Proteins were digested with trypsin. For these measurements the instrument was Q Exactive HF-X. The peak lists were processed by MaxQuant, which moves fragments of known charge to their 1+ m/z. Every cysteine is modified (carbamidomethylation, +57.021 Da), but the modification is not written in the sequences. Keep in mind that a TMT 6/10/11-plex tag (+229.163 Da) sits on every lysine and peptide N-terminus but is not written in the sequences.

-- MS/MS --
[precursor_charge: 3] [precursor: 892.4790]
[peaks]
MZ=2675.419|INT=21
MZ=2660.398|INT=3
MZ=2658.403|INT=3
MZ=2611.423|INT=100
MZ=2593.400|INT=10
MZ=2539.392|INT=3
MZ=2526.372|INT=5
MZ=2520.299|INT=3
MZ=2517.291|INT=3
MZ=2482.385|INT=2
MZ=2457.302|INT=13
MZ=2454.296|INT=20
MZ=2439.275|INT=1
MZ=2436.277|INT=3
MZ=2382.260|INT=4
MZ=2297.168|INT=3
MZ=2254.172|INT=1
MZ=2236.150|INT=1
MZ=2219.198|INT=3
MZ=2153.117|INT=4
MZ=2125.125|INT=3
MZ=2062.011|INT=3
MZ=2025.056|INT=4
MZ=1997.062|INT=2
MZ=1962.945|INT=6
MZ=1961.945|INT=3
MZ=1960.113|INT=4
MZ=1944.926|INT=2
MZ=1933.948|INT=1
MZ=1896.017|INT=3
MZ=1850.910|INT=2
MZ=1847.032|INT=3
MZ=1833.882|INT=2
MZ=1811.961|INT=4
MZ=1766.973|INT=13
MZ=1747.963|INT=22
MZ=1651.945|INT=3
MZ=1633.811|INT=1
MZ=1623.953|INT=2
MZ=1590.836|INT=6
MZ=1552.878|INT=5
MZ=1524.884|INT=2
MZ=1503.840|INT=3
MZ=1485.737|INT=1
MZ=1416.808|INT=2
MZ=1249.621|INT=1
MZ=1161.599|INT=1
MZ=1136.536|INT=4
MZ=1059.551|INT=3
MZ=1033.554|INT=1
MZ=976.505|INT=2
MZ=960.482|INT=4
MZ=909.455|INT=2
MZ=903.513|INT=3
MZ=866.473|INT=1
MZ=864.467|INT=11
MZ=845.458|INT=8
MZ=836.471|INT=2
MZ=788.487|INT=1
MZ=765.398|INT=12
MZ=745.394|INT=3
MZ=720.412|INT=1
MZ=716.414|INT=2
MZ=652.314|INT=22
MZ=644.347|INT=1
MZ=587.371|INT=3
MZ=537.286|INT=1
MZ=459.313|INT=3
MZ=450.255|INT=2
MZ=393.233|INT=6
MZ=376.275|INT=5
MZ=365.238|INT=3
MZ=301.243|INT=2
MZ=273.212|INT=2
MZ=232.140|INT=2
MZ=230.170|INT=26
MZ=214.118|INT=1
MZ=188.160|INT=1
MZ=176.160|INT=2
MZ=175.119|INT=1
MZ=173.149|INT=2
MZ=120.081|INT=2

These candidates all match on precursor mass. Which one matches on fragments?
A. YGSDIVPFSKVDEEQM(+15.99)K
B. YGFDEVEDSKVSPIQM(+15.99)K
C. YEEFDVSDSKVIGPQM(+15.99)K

A = YGSDIVPFSKVDEEQM(+15.99)K.

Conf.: very strong, 99%
Fragment assignments:
376.275	y1
909.455	y5
1811.961	y11
393.233	b1
450.255	b2
537.286	b3
652.314	b4
765.398	b5
864.467	b6
1552.878	b10
1651.945	b11
1766.973	b12
1896.017	b13
2025.056	b14
2153.117	b15
459.313	y2-CH4SO
587.371	y3-CH4SO
716.414	y4-CH4SO
845.458	y5-CH4SO
960.482	y6-CH4SO
1059.551	y7-CH4SO
1416.808	y8-CH4SO
1503.840	y9-CH4SO
1747.963	y11-CH4SO
1847.032	y12-CH4SO
1960.113	y13-CH4SO
2219.198	y16-CH4SO
2236.150	b16-CH4SO
365.238	a1
836.471	a6
1524.884	a10
1623.953	a11
1997.062	a14
2125.125	a15
2675.419	parent
788.487	internal PFSKV
903.513	internal PFSKVD
120.081	immonium F
230.170	cleaved tag